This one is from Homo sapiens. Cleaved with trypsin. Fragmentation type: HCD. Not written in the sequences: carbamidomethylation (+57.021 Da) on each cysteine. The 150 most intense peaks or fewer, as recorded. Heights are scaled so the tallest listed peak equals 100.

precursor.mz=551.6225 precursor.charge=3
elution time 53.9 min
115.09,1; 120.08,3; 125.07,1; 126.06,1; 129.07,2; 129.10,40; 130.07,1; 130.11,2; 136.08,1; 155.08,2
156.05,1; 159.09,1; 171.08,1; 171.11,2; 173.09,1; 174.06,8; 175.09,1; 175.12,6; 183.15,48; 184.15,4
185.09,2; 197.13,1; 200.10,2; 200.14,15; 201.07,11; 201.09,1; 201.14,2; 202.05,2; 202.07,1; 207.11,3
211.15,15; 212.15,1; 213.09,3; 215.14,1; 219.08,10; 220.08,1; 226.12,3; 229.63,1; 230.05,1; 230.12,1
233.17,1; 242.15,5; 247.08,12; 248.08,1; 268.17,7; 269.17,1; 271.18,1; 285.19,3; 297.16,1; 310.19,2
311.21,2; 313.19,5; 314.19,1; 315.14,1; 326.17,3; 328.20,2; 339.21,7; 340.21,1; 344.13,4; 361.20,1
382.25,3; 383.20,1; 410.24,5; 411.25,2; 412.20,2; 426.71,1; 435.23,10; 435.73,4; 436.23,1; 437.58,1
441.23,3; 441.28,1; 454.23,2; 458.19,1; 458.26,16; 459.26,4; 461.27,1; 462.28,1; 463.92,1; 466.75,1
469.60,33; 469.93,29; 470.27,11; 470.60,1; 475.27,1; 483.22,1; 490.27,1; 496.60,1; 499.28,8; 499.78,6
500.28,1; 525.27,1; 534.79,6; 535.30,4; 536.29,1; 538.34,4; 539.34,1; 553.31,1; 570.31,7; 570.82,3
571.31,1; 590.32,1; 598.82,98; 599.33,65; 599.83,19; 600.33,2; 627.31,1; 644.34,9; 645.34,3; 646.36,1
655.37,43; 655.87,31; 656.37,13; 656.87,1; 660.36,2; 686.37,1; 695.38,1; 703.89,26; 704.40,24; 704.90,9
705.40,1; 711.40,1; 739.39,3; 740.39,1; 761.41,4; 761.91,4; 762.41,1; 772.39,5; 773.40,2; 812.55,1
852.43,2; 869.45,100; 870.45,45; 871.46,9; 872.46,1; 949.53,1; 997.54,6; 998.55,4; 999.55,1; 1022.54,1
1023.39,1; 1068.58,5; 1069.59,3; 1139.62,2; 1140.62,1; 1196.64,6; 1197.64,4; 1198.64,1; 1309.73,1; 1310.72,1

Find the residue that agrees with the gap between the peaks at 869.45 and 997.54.
Subtraction gives 128.09, which matches the residue mass of lysine (K) (128.09).

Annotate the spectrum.
175.12 → y1
361.20 → y2
458.26 → y3
229.63 → y3++
644.34 → y4
772.39 → y5
869.45 → y6
435.23 → y6++
997.54 → y7
499.28 → y7++
1068.58 → y8
534.79 → y8++
1139.62 → y9
570.31 → y9++
1196.64 → y10
598.82 → y10++
1309.73 → y11
655.37 → y11++
703.89 → y12++
469.60 → y12+++
761.41 → y13++
247.08 → b2
344.13 → b3
627.31 → y4-NH3
426.71 → y6-NH3++
695.38 → y12-NH3++
219.08 → a2
129.07 → int GA
171.11 → int LG
183.15 → int PL-CO
185.09 → int DP-CO
200.10 → int GAA
200.14 → int AK
211.15 → int PL
213.09 → int DP
226.12 → int PQ
242.15 → int LGA
268.17 → int PLG
271.18 → int AAK
313.19 → int LGAA
326.17 → int DPL
328.20 → int GAAK
339.21 → int PLGA
383.20 → int DPLG
410.24 → int PLGAA
412.20 → int PQW
538.34 → int PLGAAK
159.09 → Imm-W
130.07 → int GA isotope
184.15 → int PL-CO isotope
201.14 → int AK isotope
212.15 → int PL isotope
220.08 → a2 isotope
248.08 → b2 isotope
269.17 → int PLG isotope
314.19 → int LGAA isotope
340.21 → int PLGA isotope
411.25 → int PLGAA isotope
435.73 → y6++ isotope
436.23 → y6++ 2nd isotope
459.26 → y3 isotope
469.93 → y12+++ isotope
470.27 → y12+++ 2nd isotope
470.60 → y12+++ 3rd isotope
499.78 → y7++ isotope
500.28 → y7++ 2nd isotope
535.30 → y8++ isotope
539.34 → int PLGAAK isotope
570.82 → y9++ isotope
599.33 → y10++ isotope
599.83 → y10++ 2nd isotope
600.33 → y10++ 3rd isotope
645.34 → y4 isotope
655.87 → y11++ isotope
656.37 → y11++ 2nd isotope
656.87 → y11++ 3rd isotope
704.40 → y12++ isotope
704.90 → y12++ 2nd isotope
705.40 → y12++ 3rd isotope
761.91 → y13++ isotope
762.41 → y13++ 2nd isotope
773.40 → y5 isotope
870.45 → y6 isotope
871.46 → y6 2nd isotope
872.46 → y6 3rd isotope
998.55 → y7 isotope
999.55 → y7 2nd isotope
1069.59 → y8 isotope
1140.62 → y9 isotope
1197.64 → y10 isotope
1198.64 → y10 2nd isotope
1310.72 → y11 isotope

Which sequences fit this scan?
MDPLGAAKPQWPWR
Estimated confidence: 0.99